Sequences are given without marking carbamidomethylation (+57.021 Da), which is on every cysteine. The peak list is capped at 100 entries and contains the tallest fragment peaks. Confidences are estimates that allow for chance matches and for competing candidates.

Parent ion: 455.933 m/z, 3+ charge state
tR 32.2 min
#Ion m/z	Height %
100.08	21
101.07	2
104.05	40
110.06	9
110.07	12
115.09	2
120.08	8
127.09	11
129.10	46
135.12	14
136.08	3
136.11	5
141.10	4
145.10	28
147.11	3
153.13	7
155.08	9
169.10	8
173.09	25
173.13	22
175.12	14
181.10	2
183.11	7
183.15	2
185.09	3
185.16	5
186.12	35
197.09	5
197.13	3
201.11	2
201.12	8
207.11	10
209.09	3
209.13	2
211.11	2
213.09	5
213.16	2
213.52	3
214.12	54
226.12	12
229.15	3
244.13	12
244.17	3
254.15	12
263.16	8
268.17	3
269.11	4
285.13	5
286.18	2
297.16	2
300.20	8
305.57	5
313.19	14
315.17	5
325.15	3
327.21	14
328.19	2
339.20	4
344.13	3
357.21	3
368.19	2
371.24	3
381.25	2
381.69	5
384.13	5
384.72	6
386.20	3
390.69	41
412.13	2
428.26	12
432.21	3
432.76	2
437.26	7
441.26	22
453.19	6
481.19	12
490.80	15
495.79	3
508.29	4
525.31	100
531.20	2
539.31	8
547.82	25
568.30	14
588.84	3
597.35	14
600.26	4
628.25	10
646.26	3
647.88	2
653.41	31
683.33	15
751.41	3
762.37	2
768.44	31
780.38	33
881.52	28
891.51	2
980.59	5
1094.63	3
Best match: ATVNVLDKPGPVR, very high
Modifications: none
Formula: C60H104N18O18
Theoretical neutral mass: 1364.7776 Da
Taxon: Mus musculus
Neutral mass: 1364.777 Da
Fragment annotation: y1 = 175.12; y3 = 371.24; y3^2 = 186.12; y4 = 428.26; y5 = 525.31; y5^2 = 263.16; y6 = 653.41; y6^2 = 327.21; y7 = 768.44; y7^2 = 384.72; y8 = 881.52; y8^2 = 441.26; y9 = 980.59; y9^2 = 490.80; y10 = 1094.63; y10^2 = 547.82; y11^2 = 597.35; y12^2 = 647.88; b2 = 173.09; b4 = 386.20; y5-NH3 = 508.29; y7-NH3 = 751.41; y10-NH3^2 = 539.31; y11-NH3^2 = 588.84; b2-H2O = 155.08; b3-H2O = 254.15; b4-H2O = 368.19; a2 = 145.10; a3 = 244.17; int. TV-CO = 173.13; int. TV-H2O = 183.11; int. VL-CO = 185.16; int. PV = 197.13; int. TV = 201.12; int. VL = 213.16; int. VN = 214.12; int. DK = 244.13; int. TVN-H2O = 297.16; int. VNV = 313.19; int. TVN = 315.17; int. VLD = 328.19; int. LDK = 357.21

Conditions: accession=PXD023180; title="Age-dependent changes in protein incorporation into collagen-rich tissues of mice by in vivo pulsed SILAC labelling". Organism of origin: Mus musculus. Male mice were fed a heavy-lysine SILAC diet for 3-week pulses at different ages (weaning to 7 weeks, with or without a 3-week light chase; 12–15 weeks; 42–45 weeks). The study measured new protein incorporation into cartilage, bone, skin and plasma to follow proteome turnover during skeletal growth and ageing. Experimental condition: treatment: pulsed SILAC heavy lysine diet. Proteins were subjected to digestion with trypsin. Ions fragmented via HCD.